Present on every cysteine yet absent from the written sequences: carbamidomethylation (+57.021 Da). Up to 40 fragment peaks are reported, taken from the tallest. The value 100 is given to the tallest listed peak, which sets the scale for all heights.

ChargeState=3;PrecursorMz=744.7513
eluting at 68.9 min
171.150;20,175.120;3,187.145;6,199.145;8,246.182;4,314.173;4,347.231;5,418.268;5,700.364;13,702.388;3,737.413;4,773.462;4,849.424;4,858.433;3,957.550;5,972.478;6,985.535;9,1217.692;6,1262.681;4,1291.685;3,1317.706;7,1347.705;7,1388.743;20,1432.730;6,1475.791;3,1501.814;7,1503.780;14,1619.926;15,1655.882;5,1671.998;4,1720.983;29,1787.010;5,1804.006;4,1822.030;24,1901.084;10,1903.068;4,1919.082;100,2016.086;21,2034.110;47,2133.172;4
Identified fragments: y2 +VK at 246.182, y3 +T at 347.231, y4 +A at 418.268, y8 at 773.462, y12 at 1217.692, y15 +FVR at 1619.926, y16 +T at 1720.983, y17 +T at 1822.030, y18 +P at 1919.082, y19 +D at 2034.110, y20 +V at 2133.172, b2 +VV at 199.145, b3 +D at 314.173, y17-H2O at 1804.006, y18-H2O at 1901.084, y19-H2O at 2016.086, b19-NH3 2+ at 985.535, a2 at 171.150
Likeliest peptide: VVDPTTFVRPIYAGNALATVK
Probability: 0.99
Also possible: n/a
Formula: C103H166N26O29 | Bonds covered: 11 of 20 | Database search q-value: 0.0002 | Protein: Probable electron transfer flavoprotein subunit alpha (CAALFM_C604560WA, A0A1D8PQF9) | Position in protein: 135-155 | Taxon: Candida albicans | Measured neutral mass: 2231.232 Da | Order not fixed by the main ion series: F7-R9, P10-A13, G14-L17, V20-K21

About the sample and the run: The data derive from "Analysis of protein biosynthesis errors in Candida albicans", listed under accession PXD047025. Sample organism: Candida albicans. The study develops mass spectrometry and bioinformatics pipelines to detect low-level amino acid misincorporation across the Candida albicans proteome. It compares a wild-type strain with an engineered strain that misincorporates leucine at high levels at CUG codons. Each lysate was split into 8 gel fractions, and the fractions were reinjected using exclusion lists. Sample details: strain: T0; genotype: wild type; material: cells; medium: YPD; time: exponential phase (OD 1.0-1.5). Cleavage enzyme: trypsin. These spectra were measured on Q Exactive.